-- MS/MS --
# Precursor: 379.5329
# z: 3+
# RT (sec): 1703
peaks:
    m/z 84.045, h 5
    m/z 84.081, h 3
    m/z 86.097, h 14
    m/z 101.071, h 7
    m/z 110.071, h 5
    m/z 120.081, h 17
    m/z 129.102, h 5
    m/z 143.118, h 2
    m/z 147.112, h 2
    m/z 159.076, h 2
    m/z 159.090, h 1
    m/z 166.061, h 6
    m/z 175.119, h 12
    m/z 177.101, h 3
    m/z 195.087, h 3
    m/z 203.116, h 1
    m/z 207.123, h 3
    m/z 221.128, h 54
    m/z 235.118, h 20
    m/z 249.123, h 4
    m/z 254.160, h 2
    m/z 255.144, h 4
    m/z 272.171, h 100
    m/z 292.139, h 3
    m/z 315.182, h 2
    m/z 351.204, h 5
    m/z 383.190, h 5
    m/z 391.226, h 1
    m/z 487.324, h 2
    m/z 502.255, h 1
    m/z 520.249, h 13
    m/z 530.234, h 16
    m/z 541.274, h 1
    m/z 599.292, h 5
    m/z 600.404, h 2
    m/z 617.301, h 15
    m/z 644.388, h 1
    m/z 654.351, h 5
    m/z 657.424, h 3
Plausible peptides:
#1 TFPHGPLDPR [fairly confident]
Calculated mass: 1135.5774 Da
Share of listed intensity explained: 75%
Species: Sordaria macrospora
Neutral mass: 1135.577 Da
Stretches of unproven order: T1-F2, P3-H4, G5-D8
Fragment annotation:
Imm-L/I 86.10
Imm-H 110.07
Imm-F 120.08
y1 175.12
internal HG 195.09
internal PH-CO 207.12
a2 221.13
internal PH 235.12
b2 249.12
y2-H2O 254.16
y2-NH3 255.14
y2 272.17
internal PHG 292.14
internal GPLD 383.19
internal PHGPLD 617.30
y6 654.35

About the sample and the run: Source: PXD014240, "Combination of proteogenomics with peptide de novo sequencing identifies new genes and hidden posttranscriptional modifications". The sample derives from Sordaria macrospora. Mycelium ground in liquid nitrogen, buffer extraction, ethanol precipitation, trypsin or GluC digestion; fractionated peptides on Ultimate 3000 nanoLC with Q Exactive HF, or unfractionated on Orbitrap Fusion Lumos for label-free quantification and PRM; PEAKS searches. Sample conditions: strain: R19027 (wild type); genotype: wild type; genome: PRJNA391581; material: mycelium; time: 7 days; medium: BMM liquid medium; method: trypsin digestion, pH 8. Proteolysis: trypsin.